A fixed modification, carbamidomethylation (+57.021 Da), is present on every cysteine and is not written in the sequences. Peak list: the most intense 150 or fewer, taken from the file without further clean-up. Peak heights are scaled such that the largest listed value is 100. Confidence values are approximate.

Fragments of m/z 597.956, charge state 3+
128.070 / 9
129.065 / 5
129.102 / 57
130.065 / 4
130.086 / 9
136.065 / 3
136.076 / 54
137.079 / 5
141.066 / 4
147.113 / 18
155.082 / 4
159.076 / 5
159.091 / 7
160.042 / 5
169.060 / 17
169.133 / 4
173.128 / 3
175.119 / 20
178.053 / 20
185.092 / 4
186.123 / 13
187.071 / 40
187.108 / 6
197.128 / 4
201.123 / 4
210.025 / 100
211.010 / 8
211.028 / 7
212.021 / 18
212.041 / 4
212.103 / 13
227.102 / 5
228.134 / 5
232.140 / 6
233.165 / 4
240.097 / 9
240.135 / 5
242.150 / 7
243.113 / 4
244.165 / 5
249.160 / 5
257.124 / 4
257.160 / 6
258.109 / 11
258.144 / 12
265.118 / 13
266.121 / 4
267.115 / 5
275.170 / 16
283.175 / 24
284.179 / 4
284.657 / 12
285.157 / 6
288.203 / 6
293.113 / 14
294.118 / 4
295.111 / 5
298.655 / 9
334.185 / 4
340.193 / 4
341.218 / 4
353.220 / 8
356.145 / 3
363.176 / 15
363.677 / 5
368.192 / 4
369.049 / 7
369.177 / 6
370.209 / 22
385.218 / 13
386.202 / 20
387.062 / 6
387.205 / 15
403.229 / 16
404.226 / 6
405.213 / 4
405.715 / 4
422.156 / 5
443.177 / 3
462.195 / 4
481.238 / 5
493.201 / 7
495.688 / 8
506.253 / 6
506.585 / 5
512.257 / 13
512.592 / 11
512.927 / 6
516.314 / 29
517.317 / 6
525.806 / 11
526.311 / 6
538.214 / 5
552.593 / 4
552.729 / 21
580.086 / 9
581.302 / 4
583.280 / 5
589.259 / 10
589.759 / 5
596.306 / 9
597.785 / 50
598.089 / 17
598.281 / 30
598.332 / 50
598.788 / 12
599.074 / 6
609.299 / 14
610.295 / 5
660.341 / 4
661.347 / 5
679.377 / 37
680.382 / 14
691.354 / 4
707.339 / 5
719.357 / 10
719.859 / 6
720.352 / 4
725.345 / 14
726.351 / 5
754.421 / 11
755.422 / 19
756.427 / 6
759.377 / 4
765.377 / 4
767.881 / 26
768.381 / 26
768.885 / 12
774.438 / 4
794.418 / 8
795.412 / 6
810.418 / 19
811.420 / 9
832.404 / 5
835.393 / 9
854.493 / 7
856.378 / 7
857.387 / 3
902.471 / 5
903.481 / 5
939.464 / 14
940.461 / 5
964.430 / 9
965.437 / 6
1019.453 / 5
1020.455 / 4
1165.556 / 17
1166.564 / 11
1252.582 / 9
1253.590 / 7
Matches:
1) EGAPGKSPEEMYIQQK | 0.99
Mods: none; Formula: C77H122N20O27S; Calculated monoisotopic mass: 1790.8509 Da; Cleavages seen: 12 of 15; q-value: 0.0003; Organism: Homo sapiens; Order taken from the database: E1-G2, G5-K6, P8-E9
Explained peaks:
- y1-H2O, 129.10
- y1-NH3, 130.09
- immonium Y, 136.08
- immonium Y isotope, 137.08
- y1, 147.11
- a2, 159.08
- b2-H2O, 169.06
- b2, 187.07
- b3-H2O, 240.10
- y2-H2O, 257.16
- b3, 258.11
- y2-NH3, 258.14
- y2, 275.17
- int PGK, 283.18
- int PGK isotope, 284.18
- y5++, 340.19
- int PEE, 356.15
- int IQQ, 370.21
- y3-H2O, 385.22
- y3-NH3, 386.20
- y3, 403.23
- int YIQ, 405.21
- int SPEE, 443.18
- y13+++, 512.26
- y13+++ isotope, 512.59
- y13+++ 2nd isotope, 512.93
- y4, 516.31
- y4 isotope, 517.32
- y9++, 583.28
- int PGKSPE, 596.31
- b7-H2O, 609.30
- y5, 679.38
- y5 isotope, 680.38
- b8-NH3, 707.34
- y12++, 719.36
- y12++ isotope, 719.86
- y13++, 767.88
- y13++ isotope, 768.38
- y13++ 2nd isotope, 768.89
- y6, 810.42
- y6 isotope, 811.42
- b9-H2O, 835.39
- y7, 939.46
- y7 isotope, 940.46
- b10-H2O, 964.43
- b10-H2O isotope, 965.44
- y9, 1165.56
- y9 isotope, 1166.56
- y10, 1252.58
- y10 isotope, 1253.59

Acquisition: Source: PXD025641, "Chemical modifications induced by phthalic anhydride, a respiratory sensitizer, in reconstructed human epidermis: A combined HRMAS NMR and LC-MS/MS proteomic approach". Sample organism: Homo sapiens. Protease used: trypsin. What were the spectra measured on? Q Exactive HF.